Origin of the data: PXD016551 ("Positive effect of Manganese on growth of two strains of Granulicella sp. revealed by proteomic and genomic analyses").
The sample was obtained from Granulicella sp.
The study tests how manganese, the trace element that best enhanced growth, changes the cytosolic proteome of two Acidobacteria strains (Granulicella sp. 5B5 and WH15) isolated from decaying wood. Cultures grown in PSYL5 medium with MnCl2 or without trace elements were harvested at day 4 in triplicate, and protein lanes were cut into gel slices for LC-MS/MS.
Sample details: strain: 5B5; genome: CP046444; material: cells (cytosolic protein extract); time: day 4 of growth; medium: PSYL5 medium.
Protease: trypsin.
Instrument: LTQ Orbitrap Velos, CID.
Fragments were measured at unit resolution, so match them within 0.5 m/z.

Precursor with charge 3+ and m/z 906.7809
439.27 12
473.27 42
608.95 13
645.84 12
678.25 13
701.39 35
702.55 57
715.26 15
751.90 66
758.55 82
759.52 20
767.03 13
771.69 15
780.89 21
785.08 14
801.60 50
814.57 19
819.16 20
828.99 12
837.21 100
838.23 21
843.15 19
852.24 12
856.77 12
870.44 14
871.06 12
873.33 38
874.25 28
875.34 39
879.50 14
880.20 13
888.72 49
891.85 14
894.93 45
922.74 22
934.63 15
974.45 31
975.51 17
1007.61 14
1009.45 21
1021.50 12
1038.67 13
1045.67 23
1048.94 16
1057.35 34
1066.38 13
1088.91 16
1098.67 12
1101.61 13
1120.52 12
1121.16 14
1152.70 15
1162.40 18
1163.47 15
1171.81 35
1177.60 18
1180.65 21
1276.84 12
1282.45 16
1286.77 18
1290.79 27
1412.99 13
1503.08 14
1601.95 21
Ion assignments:
- 473.27: y4
- 701.39: y6 +PM
- 758.55: y7 +G
- 873.33: y8 +D
- 974.45: y9 +T
- 1045.67: y10 +A
- 934.63: b9
- 1177.60: b12 +DGA
- 1290.79: b13 +I
- 645.84: b13^2
- 702.55: b14^2 +L
- 751.90: b15^2 +V
- 1601.95: b16 +V
- 801.60: b16^2
- 837.21: b17^2 +A
- 1009.45: b21^2
- 1171.81: b24^2 +PMP
- 1098.67: y11-18
- 759.52: y7 M+1
- 975.51: y9 M+1
Interpretation: NMITGAAQM[+15.9949]DGAILVVAATDGPMPQTK via the M+1 peak (65%)
Observed mass: 2717.321 Da (M+1 peak)